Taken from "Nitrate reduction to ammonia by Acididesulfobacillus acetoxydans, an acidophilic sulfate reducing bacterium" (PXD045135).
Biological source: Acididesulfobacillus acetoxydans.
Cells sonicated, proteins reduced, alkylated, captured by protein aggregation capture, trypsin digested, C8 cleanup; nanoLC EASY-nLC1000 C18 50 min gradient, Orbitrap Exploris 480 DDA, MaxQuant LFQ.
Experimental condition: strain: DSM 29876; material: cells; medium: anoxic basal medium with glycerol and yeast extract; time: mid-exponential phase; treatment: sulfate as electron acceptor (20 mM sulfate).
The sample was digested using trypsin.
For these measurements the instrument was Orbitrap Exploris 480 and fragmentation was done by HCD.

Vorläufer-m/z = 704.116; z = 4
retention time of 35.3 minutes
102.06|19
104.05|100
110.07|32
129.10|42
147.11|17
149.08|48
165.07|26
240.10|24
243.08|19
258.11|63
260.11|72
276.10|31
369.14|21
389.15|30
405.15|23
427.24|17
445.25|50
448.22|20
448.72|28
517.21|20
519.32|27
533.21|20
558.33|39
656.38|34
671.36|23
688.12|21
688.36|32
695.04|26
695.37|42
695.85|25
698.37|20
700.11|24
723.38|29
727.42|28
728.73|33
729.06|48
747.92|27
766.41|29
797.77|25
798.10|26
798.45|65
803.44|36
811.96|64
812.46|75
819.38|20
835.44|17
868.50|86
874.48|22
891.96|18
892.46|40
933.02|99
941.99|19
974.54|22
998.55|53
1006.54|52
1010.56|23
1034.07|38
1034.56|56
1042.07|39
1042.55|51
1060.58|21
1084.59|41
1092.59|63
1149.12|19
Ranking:
#1 MQEQITAM(ox)ELQNLREAIAAHTLSAK | 95%
Molecular formula: C118H201N35O40S2; Monoisotopic mass: 2812.4211 Da; Share of listed intensity explained: 62%; Cleavages seen: 15 of 24; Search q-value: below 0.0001; Species: Acididesulfobacillus acetoxydans; Order taken from the database: M1-Q2, N12-I17, T21-A24
Identified fragments: {"imm M": 104.05, "y17(2+)": 933.02, "y16(2+)": 868.50, "y15(2+) M+1": 812.46, "b2": 260.11, "y8": 798.45, "y15(2+)": 811.96, "y20(2+)": 1092.59, "QE internal": 258.11, "y18(2+)": 1006.54, "y20(3+) M+1": 729.06, "y19(3+) M+1": 695.37, "y1-18": 129.10, "y19(2+)": 1042.07, "y15-17(2+)": 803.44, "y6": 656.38, "y20(3+)": 728.73, "imm H": 110.07, "p-64(4+) M+1": 688.36, "b3": 389.15, "y21(3+)": 766.41, "y7": 727.42, "y5": 519.32, "y14(2+)": 747.92, "y19(3+)": 695.04, "QE-18 internal": 240.10, "y18(3+)": 671.36, "y18-64(2+)": 974.54, "y20-64(2+)": 1060.58, "p-64(4+)": 688.12, "b4": 517.21, "y21(2+)": 1149.12, "b2-17": 243.08, "imm E": 102.06, "y1": 147.11}